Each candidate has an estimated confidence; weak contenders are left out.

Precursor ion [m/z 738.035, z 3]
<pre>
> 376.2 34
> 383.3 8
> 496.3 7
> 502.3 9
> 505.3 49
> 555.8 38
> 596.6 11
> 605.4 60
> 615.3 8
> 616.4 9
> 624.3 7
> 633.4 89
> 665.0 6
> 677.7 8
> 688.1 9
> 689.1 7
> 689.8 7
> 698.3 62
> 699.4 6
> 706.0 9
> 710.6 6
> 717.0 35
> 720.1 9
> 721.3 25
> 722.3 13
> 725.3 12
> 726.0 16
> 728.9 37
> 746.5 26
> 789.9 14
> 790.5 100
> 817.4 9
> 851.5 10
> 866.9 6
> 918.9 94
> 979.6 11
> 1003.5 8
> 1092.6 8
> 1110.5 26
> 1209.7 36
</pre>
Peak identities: 790.5: b12^2, 918.9: b14^2, 633.4: y3, 698.3: b10^2, 605.4: b8^2, 505.3: y2, 555.8: b7^2, 1209.7: b8, 376.2: y1, 746.5: y4, 1110.5: b7, 721.3: b4-NH3, 722.3: b4-NH3 isotope, 596.6: b8-H2O^2 or a3, 817.4: y5, 616.4: y9^2 or y3-NH3, 502.3: y7^2, 1003.5: y7, 615.3: y3-H2O, 624.3: b3
Peptide call: [TMT6plex]-AYC[Carbamidomethyl]NENEVGEAIQEK[TMT6plex] - 0.99
PTMs: a TMT 6/10/11-plex tag on the N-terminus, carbamidomethylation on C3 and a TMT 6/10/11-plex tag on K15 | Formula: C88[13C]8H152N22[15N]2O33S | Theoretical neutral mass: 2211.0883 Da | Share of listed intensity explained: 76% | Bonds covered: 8 of 14 | Precursor neutral mass: 2211.083 Da | Termini: one end was not made by the enzyme | Order taken from the database: A1-C3, N4-E7, G9-E10

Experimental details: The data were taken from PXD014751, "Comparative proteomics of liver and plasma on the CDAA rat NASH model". Species: Rattus norvegicus. Sample conditions: strain: Han Wistar (RjHan:WI); time: 12 weeks on diet; diet: CDAA and CSAA animals mixed in one TMT plex. Peptides were produced with trypsin as the protease. Instrument: Orbitrap Fusion Lumos, CID. MS2 resolution: low (0.5 m/z tolerance).